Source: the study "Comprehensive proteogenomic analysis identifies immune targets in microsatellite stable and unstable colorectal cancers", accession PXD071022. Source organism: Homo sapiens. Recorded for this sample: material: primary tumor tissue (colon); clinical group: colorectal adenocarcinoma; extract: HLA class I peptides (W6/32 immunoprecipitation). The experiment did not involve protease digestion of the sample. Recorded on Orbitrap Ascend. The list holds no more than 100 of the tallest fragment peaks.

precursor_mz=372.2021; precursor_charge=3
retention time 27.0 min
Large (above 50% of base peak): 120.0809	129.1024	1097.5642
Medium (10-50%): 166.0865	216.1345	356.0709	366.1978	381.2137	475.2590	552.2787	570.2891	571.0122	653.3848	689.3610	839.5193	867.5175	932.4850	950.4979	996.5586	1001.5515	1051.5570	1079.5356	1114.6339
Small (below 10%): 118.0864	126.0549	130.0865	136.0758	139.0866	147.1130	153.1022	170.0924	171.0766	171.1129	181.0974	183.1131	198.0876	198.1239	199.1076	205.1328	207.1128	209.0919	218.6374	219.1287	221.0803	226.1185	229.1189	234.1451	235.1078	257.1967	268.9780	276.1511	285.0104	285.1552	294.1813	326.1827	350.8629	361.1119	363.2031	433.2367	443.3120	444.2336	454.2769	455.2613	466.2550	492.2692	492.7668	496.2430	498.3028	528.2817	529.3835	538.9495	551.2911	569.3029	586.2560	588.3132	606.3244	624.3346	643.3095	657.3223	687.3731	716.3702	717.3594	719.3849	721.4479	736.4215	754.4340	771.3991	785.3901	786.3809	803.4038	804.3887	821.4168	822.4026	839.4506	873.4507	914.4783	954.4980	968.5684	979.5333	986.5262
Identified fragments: 166.0865 -> y1, 294.1813 -> y2, 381.2137 -> y3, 528.2817 -> y4, 643.3095 -> y5, 771.3991 -> y6, 986.5262 -> y8, 821.4168 -> b7, 475.2590 -> b8²⁺, 363.2031 -> y3-H2O, 198.0876 -> b2-H2O, 326.1827 -> b3-H2O, 454.2769 -> b4-H2O, 455.2613 -> b4-NH3, 569.3029 -> b5-H2O, 570.2891 -> b5-NH3, 285.1552 -> b5-H2O²⁺, 716.3702 -> b6-H2O, 717.3594 -> b6-NH3, 803.4038 -> b7-H2O, 804.3887 -> b7-NH3, 932.4850 -> b8-NH3, 466.2550 -> b8-H2O²⁺, 366.1978 -> parent-H2O³⁺, 120.0809 -> immonium F
Best match: QSKKDFSKF
Confidence: almost certain, 99%
Other possibilities: n/a
PTMs: none | Precursor error: +2.3 ppm | Intensity explained: 32% | Bond coverage: 7 of 8 | Protein: Protein lifeguard 4 (TMBIM4, Q9HC24) | Species: Homo sapiens | Neutral mass: 1113.584 Da